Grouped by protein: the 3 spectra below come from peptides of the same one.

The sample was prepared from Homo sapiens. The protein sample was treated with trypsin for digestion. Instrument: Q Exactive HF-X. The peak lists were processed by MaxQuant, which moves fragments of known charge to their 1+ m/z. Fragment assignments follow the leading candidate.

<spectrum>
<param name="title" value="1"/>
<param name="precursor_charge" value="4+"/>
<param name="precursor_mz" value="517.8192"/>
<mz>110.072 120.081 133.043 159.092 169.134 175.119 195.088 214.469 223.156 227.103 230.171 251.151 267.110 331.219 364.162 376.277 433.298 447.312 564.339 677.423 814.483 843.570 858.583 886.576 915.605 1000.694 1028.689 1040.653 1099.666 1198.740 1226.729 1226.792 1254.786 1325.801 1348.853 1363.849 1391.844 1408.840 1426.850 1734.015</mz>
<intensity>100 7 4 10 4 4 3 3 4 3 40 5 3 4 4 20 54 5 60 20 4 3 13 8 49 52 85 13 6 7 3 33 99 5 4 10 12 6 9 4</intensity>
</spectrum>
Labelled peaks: {"y1": 376.277, "y2": 433.298, "y3": 564.339, "y4": 677.423, "y5": 814.483, "b1": 331.219, "b4": 858.583, "b5": 915.605, "b6": 1028.689, "b8": 1254.786, "b9": 1391.844, "a6": 1000.694, "a8": 1226.792, "a9": 1363.849, "internal-HL-CO": 223.156, "internal-PE": 227.103, "internal-HL": 251.151, "internal-EH": 267.110, "internal-PEH": 364.162, "H immonium": 110.072, "whole tag": 230.171}
Peptide matches:
1. [+229.1629]-TGLK[+229.1629]GIPEHLMGK[+229.1629] (prob. 0.99)

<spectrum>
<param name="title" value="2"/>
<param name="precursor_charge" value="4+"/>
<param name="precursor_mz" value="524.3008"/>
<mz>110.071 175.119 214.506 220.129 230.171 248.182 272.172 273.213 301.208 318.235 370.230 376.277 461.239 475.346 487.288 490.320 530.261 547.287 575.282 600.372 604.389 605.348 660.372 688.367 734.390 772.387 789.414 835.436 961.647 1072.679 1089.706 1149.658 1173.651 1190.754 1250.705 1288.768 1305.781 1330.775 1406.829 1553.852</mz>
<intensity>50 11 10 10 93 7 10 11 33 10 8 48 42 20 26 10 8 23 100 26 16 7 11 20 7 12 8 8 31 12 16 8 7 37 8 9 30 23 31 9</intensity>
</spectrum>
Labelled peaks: {"y1": 376.277, "y2": 475.346, "y3": 604.389, "y4": 961.647, "y5": 1089.706, "y6": 1190.754, "y7": 1305.781, "y8": 1406.829, "b1": 301.208, "b2": 461.239, "b3": 575.282, "b4": 688.367, "b5": 789.414, "y5-NH3": 1072.679, "b5-NH3": 772.387, "a1": 273.213, "a3": 547.287, "a4": 660.372, "whole tag": 230.171}
Peptide matches:
1. [+229.1629]-AC[+57.0215]NLTDTQK[+229.1629]EVK[+229.1629] (prob. 0.99)

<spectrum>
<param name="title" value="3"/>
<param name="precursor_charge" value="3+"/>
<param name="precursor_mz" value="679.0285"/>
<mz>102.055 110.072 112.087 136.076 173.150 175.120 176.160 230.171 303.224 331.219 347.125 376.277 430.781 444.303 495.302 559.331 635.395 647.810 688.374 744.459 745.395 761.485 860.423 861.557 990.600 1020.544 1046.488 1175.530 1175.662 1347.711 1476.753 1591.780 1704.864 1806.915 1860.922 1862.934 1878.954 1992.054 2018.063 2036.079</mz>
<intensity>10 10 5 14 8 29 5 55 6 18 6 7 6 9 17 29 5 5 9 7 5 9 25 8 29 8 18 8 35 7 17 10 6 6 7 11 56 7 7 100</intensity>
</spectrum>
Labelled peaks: {"y1": 175.120, "y4": 761.485, "y5^2+": 430.781, "y6^2+": 495.302, "y8": 1175.662, "y10": 1347.711, "y11": 1476.753, "y12": 1591.780, "y13": 1704.864, "b1": 331.219, "b2": 444.303, "b3": 559.331, "b4": 688.374, "b5": 745.395, "b6": 860.423, "b8": 1046.488, "b9": 1175.530, "y4-NH3": 744.459, "a1": 303.224, "E immonium": 102.055, "R-NH3 immonium": 112.087, "whole tag": 230.171}
Peptide matches:
1. [+229.1629]-TIDEGDADEVTK[+229.1629]QR (prob. 0.99)

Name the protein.
Lysine-specific demethylase 3B (KDM3B, Q7LBC6).